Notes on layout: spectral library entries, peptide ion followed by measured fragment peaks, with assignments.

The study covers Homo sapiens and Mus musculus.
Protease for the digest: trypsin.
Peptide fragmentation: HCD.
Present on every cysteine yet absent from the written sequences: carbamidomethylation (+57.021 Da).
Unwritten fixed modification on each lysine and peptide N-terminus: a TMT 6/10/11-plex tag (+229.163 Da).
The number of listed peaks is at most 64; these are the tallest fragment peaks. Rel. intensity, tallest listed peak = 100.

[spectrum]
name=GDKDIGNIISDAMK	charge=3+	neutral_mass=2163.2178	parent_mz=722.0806
ProductMz | RelativeIntensity | Annotation
:--- | :--- | :---
110.071 | 100.00 | 
120.080 | 10.78 | 
136.075 | 23.88 | 
156.076 | 31.40 | 
159.091 | 7.37 | 
175.118 | 7.61 | 
190.061 | 6.08 | 
207.086 | 6.81 | 
230.169 | 70.80 | intact tag
235.118 | 21.53 | 
248.180 | 29.22 | 
253.128 | 20.91 | 
315.258 | 10.32 | 
336.117 | 7.78 | 
343.254 | 19.34 | 
361.206 | 6.04 | 
376.274 | 33.30 | y1
402.216 | 11.04 | b2
437.755 | 47.24 | b4++
444.298 | 18.07 | 
454.260 | 6.85 | 
473.325 | 6.00 | 
501.321 | 7.96 | 
507.315 | 11.51 | y2
517.354 | 6.21 | 
524.275 | 9.67 | 
527.337 | 6.00 | 
534.218 | 7.99 | 
543.330 | 7.71 | 
545.348 | 48.51 | 
557.315 | 5.16 | 
565.831 | 13.95 | 
578.351 | 32.13 | y3
579.343 | 5.30 | 
579.828 | 75.73 | b7++
622.372 | 30.83 | 
636.370 | 31.03 | b8++
692.911 | 13.76 | b9++
693.389 | 19.07 | 
699.878 | 11.58 | 
715.457 | 5.81 | 
718.384 | 5.74 | 
725.438 | 8.99 | 
730.364 | 6.13 | 
736.415 | 5.98 | 
743.445 | 27.56 | 
751.396 | 8.53 | 
761.347 | 6.96 | 
780.412 | 38.67 | y5
793.941 | 16.67 | b11++
829.466 | 5.30 | b12++
878.505 | 5.76 | 
880.439 | 25.98 | 
893.488 | 19.17 | y6
995.526 | 5.90 | 
1004.047 | 14.26 | 
1004.546 | 27.12 | 
1043.502 | 12.27 | 
1078.557 | 49.29 | 
1158.645 | 9.99 | b7
1177.640 | 6.72 | y9
1190.587 | 5.83 | 
1191.641 | 9.69 | 
1305.679 | 18.26 | 
P(correct): 0.99

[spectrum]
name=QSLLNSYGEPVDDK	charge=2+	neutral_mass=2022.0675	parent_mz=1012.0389
ProductMz | RelativeIntensity | Annotation
:--- | :--- | :---
119.208 | 4.30 | 
131.562 | 5.44 | 
146.542 | 5.19 | 
147.328 | 5.49 | 
173.149 | 8.31 | 
178.302 | 12.41 | 
183.055 | 6.27 | 
188.159 | 9.46 | 
230.144 | 8.92 | 
230.169 | 100.00 | intact tag
248.180 | 9.55 | 
330.233 | 12.84 | a1
345.196 | 10.78 | 
358.228 | 26.03 | b1
376.275 | 84.13 | y1
445.259 | 35.08 | b2
487.311 | 9.48 | 
491.301 | 38.65 | y2
504.333 | 21.28 | 
530.351 | 10.42 | a3
558.344 | 37.35 | b3
593.317 | 9.63 | 
602.367 | 13.61 | 
606.324 | 13.90 | y3
671.426 | 20.12 | b4
692.377 | 12.77 | 
779.419 | 9.64 | 
785.469 | 25.44 | b5
802.449 | 43.16 | y5
850.441 | 13.73 | 
872.498 | 11.61 | b6
980.018 | 8.61 | 
1035.555 | 13.85 | b7
1059.524 | 8.86 | 
1221.620 | 18.23 | b9
1238.616 | 11.44 | y9
1865.932 | 9.80 | 
P(correct): 0.99

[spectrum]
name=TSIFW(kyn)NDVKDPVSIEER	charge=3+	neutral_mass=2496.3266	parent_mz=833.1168
ProductMz | RelativeIntensity | Annotation
:--- | :--- | :---
110.071 | 6.81 | 
114.731 | 2.36 | 
120.080 | 5.41 | Imm-F
136.075 | 6.46 | 
153.475 | 4.21 | 
158.092 | 3.98 | y1-NH3
159.956 | 3.10 | 
169.131 | 3.85 | 
175.118 | 25.68 | y1
175.155 | 6.90 | 
178.301 | 7.34 | 
183.054 | 4.96 | 
188.159 | 7.03 | 
201.122 | 3.57 | internal SI
229.495 | 3.99 | 
230.169 | 61.67 | intact tag
248.180 | 12.99 | 
298.091 | 3.47 | 
304.161 | 24.35 | y2
317.729 | 4.16 | 
331.217 | 7.19 | b1
343.254 | 5.18 | 
376.274 | 14.37 | 
404.205 | 7.01 | 
418.249 | 12.04 | b2
422.024 | 4.17 | 
472.306 | 4.23 | 
473.330 | 4.15 | 
503.338 | 7.11 | a3
513.323 | 5.41 | b3-H2O
531.333 | 13.04 | b3
572.359 | 11.15 | internal DVK
624.355 | 5.94 | 
633.315 | 5.52 | y5
651.353 | 4.34 | 
678.400 | 6.98 | b4
695.433 | 8.53 | 
700.898 | 24.45 | y10++
768.448 | 4.18 | 
777.434 | 11.07 | b9++
800.970 | 51.90 | 
806.390 | 4.81 | 
825.939 | 7.04 | b10-H2O++
829.438 | 100.00 | y7
834.950 | 51.95 | b10++
868.463 | 5.38 | b5
944.453 | 7.55 | y8
957.491 | 4.90 | 
984.016 | 6.75 | y14++
1058.522 | 6.48 | 
1084.066 | 7.92 | y16++
1097.558 | 24.41 | b7
1098.540 | 5.50 | 
1148.595 | 5.04 | 
1162.096 | 7.54 | b16++
1170.100 | 9.23 | 
1171.100 | 18.26 | 
1196.592 | 4.74 | b8
1511.778 | 5.82 | 
1512.781 | 7.66 | 
P(correct): 0.90

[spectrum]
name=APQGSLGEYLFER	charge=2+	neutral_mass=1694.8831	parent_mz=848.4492
ProductMz | RelativeIntensity | Annotation
:--- | :--- | :---
115.086 | 3.13 | 
120.081 | 3.54 | Imm-F
136.075 | 9.22 | Imm-Y
158.092 | 3.77 | y1-NH3
173.149 | 3.98 | 
175.119 | 30.96 | y1
175.156 | 4.03 | 
186.153 | 3.33 | 
187.071 | 2.60 | internal GE
188.159 | 6.54 | 
198.123 | 3.42 | internal PQ-CO
226.118 | 11.39 | internal PQ
230.170 | 100.00 | intact tag
249.123 | 3.02 | internal FE-CO
269.124 | 4.07 | 
273.212 | 67.67 | a1
277.118 | 4.33 | internal FE
283.140 | 5.15 | internal PQG
287.135 | 4.86 | y2-NH3
301.207 | 78.61 | b1
304.162 | 3.88 | y2
350.135 | 3.73 | internal GEY
352.162 | 3.07 | 
370.172 | 5.01 | internal PQGS
383.226 | 3.21 | 
398.260 | 3.12 | b2
416.194 | 2.40 | 
420.743 | 5.08 | 
434.203 | 7.02 | y3-NH3
451.230 | 5.95 | y3
465.246 | 2.50 | 
498.324 | 3.94 | a3
526.318 | 6.94 | b3
564.313 | 4.76 | y4
583.340 | 4.03 | b4
641.326 | 2.40 | 
669.321 | 4.38 | 
670.371 | 10.39 | b5
698.349 | 6.48 | y12++
727.377 | 17.52 | y5
755.461 | 2.49 | a6
783.455 | 6.00 | b6
832.383 | 3.60 | 
839.441 | 3.59 | p-H2O++
840.471 | 5.59 | b7
913.440 | 11.04 | y7
941.524 | 3.22 | a8
969.520 | 18.56 | b8
1026.525 | 5.18 | y8
1104.587 | 2.69 | a9
1113.556 | 4.64 | y9
1132.581 | 9.88 | b9
1170.577 | 16.86 | y10
1245.665 | 4.92 | b10
1281.611 | 4.07 | y11-NH3
1298.635 | 5.36 | y11
1377.677 | 3.37 | y12-H2O
1378.668 | 4.44 | y12-NH3
1395.688 | 57.55 | y12
1466.726 | 9.91 | 
1521.750 | 4.56 | 
1523.747 | 2.56 | 
1537.766 | 5.83 | 
1538.761 | 18.54 | 
P(correct): 0.99